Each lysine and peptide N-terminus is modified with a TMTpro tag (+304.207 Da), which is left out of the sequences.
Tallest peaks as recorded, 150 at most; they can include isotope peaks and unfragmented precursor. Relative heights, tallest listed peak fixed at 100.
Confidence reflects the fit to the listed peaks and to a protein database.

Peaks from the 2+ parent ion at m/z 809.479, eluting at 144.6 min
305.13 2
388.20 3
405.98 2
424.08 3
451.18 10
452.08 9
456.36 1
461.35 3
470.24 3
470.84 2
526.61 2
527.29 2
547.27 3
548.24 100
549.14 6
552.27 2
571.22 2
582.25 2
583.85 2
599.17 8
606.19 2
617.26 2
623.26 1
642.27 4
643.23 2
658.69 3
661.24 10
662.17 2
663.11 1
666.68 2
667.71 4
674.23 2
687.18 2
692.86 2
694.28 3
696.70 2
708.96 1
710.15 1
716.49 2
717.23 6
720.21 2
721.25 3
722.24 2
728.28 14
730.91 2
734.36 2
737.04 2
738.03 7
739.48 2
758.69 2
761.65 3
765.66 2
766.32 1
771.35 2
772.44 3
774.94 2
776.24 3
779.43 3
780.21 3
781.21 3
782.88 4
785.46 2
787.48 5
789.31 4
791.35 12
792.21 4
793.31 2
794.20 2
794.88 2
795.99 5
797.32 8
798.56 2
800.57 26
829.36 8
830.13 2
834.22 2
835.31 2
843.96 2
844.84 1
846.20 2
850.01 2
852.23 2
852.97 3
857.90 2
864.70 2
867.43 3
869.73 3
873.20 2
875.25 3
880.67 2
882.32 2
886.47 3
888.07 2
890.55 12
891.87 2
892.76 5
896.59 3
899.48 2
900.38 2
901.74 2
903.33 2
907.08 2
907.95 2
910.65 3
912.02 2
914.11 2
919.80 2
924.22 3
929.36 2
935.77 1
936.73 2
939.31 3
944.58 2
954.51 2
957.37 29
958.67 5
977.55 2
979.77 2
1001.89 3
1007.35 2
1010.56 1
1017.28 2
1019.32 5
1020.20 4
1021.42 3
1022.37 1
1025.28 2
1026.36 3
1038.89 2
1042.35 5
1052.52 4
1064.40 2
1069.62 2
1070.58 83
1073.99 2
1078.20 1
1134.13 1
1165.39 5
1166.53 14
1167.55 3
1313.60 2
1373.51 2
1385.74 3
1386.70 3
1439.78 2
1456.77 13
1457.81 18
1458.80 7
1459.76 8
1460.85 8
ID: FFETQIPK
ID confidence: 0.99
PTMs: only the fixed ones | Formula: C65[13C]14H122N12[15N]4O19 | Calculated monoisotopic mass: 1616.9423 Da | Intensity explained: 48% | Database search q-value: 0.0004
Peak annotations:
424.08	a1
451.18	y1
548.24	y2
549.14	y2 isotope
571.22	a2
599.17	b2
661.24	y3
662.17	y3 isotope
728.28	b3
772.44	y4-NH3
789.31	y4
800.57	p-H2O²⁺
829.36	b4
890.55	y5
939.31	b5-H2O
957.37	b5
1052.52	b6-H2O
1070.58	b6
1166.53	y7
1167.55	b7

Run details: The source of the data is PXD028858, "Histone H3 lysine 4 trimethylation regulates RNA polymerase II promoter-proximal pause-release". Species: Mus musculus. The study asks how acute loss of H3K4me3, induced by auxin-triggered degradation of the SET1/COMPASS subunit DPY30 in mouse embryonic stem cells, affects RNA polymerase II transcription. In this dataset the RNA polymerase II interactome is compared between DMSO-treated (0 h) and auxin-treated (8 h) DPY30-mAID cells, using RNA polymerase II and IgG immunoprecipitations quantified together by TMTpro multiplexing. Sample conditions: strain: E14 embryonic stem cells, DPY30-mAID; material: cells; extract: immunoprecipitate; mixed conditions: vehicle (DMSO) 0 h and auxin 8 h; anti-RNA polymerase II and IgG control pull-downs. Proteins were proteolysed with trypsin. Acquired on Orbitrap Fusion Lumos with CID. Fragment masses are of low resolution, good to about 0.5 m/z.